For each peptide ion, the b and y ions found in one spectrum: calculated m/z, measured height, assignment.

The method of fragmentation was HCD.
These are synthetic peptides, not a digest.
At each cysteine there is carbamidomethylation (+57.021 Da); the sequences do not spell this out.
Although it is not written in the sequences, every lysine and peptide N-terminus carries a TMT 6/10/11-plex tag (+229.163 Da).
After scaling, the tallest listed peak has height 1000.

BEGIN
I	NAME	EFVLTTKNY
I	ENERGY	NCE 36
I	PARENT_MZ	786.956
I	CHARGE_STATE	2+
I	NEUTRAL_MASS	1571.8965
m/z	I	ion
359.213	830	b1
506.281	830	b2
605.350	1000	b3
639.397	280	b7^2
653.382	290	y3
696.419	300	b8^2
718.434	700	b4
754.430	390	y4
819.481	380	b5
855.477	660	y5
920.529	160	b6
968.561	660	y6
1067.630	290	y7
1214.698	370	y8
END

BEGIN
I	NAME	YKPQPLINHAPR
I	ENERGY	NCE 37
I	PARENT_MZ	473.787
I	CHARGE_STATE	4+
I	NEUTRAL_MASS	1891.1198
m/z	I	ion
175.119	70	y1
240.638	80	y4^2
272.172	110	y2
297.659	30	y5^2
343.209	150	y3
375.749	410	b2^2
393.234	20	b1
424.276	40	b3^2
480.268	140	y4
488.305	1000	b4^2
536.831	60	b5^2
593.373	300	b6^2
594.311	190	y5
649.915	60	b7^2
706.937	60	b8^2
707.395	110	y6
750.491	20	b2
820.479	20	y7
917.532	30	y8
975.603	20	b4
END

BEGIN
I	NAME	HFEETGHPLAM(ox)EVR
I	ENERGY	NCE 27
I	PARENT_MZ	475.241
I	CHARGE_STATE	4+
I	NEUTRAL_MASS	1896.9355
m/z	I	ion
175.119	75	y1
184.118	90	b1^2
257.652	104	b2^2
274.187	313	y2
322.174	373	b3^2
356.508	149	b7^3
367.229	702	b1
386.695	134	b4^2
388.859	60	b8^3
403.230	60	y3
416.223	1000	y7^2
419.208	15	y11^3
426.554	119	b9^3
437.219	45	b5^2
450.233	119	b10^3
465.730	119	b6^2
484.753	30	y8^2
499.245	45	b11^3
511.245	104	y13^3
513.263	45	y9^2
514.298	104	b2
534.259	522	b7^2
542.259	30	b12^3
550.265	75	y4
563.787	90	y10^2
621.302	328	y5
628.309	149	y11^2
639.327	15	b9^2
643.340	45	b3
674.846	45	b10^2
692.830	90	y12^2
734.387	90	y6
748.364	30	b11^2
772.383	30	b4
831.439	134	y7
873.430	30	b5
930.452	209	b6
END

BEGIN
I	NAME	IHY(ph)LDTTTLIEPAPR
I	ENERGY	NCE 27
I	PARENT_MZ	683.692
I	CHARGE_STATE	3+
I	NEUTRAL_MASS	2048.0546
m/z	I	ion
175.119	40	y1
272.172	60	y2
343.209	20	y3
343.254	20	b1
362.175	130	b3^2
418.717	150	b4^2
440.262	950	y4
448.764	30	y8^2
476.231	390	b5^2
480.313	50	b2
526.754	330	b6^2
569.304	670	y5
577.278	150	b7^2
627.802	250	b8^2
682.388	1000	y6
723.343	30	b3
740.886	130	b10^2
795.472	360	y7
805.407	180	b11^2
836.427	30	b4
896.520	370	y8
951.454	70	b5
997.568	130	y9
1052.502	50	b6
1098.615	70	y10
1213.642	50	y11
END

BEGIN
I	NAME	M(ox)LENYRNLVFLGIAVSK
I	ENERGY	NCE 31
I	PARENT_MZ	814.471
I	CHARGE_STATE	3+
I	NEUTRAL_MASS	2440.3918
m/z	I	ion
376.276	470	y1
377.206	100	b1
402.263	20	y6^2
463.308	910	y2
490.290	20	b2
526.773	90	b6^2
532.339	20	y8^2
562.376	680	y3
583.795	60	b7^2
619.332	60	b3
633.413	1000	y4
640.337	110	b8^2
689.871	280	b9^2
695.437	20	y11^2
733.375	30	b4
746.497	180	y5
763.405	420	b10^2
803.519	830	y6
819.947	580	b11^2
848.458	540	b12^2
855.019	70	y13^2
905.000	600	b13^2
912.041	220	y14^2
916.603	240	y7
940.519	660	b14^2
976.562	140	y15^2
990.053	280	b15^2
1033.104	280	y16^2
1063.671	290	y8
1162.740	60	y9
1275.824	30	y10
1378.735	40	b9
1389.867	50	y11
1525.803	30	b10
1695.909	30	b12
END

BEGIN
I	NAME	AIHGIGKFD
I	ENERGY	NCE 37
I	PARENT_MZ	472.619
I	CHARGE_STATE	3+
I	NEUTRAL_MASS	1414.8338
m/z	I	ion
134.045	10	y1
276.179	970	b3^2
281.113	40	y2
301.207	240	b1
304.690	860	b4^2
361.232	40	b5^2
389.742	130	b6^2
414.291	1000	b2
501.782	50	y7^2
551.350	160	b3
568.371	20	b7^2
608.372	260	b4
638.371	100	y3
695.393	720	y4
721.456	20	b5
808.477	110	y5
865.498	210	y6
END

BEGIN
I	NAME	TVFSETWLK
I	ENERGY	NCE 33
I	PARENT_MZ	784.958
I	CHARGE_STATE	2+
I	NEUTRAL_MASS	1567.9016
m/z	I	ion
331.218	750	b1
376.276	1000	y1
430.286	700	b2
489.360	500	y2
577.355	440	b3
664.387	190	b4
675.439	360	y3
793.429	430	b5
894.477	360	b6
905.529	140	y5
992.561	410	y6
1080.556	230	b7
1139.630	500	y7
1193.640	280	b8
1238.698	230	y8
END

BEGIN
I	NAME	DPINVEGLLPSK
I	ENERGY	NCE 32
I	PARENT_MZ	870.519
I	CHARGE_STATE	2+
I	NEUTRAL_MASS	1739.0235
m/z	I	ion
345.197	640	b1
376.276	100	y1
442.250	30	b2
463.308	30	y2
555.334	130	b3
560.361	1000	y3
669.377	190	b4
673.445	240	y4
698.424	50	y11^2
768.445	170	b5
786.529	40	y5
843.550	240	y6
897.488	190	b6
954.509	110	b7
972.593	240	y7
1067.593	300	b8
1071.661	80	y8
1180.677	450	b9
1185.704	110	y9
1298.788	20	y10
1364.762	20	b11
1395.841	320	y11
END

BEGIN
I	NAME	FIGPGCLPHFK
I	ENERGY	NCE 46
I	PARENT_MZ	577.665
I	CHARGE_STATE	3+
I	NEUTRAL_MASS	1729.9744
m/z	I	ion
330.705	250	y3^2
376.276	550	y1
377.239	700	b1
379.232	30	y4^2
490.323	500	b2
523.344	1000	y2
547.344	960	b3
644.397	40	b4
660.403	260	y3
701.418	400	b5
757.456	230	y4
861.449	220	b6
974.533	40	b7
END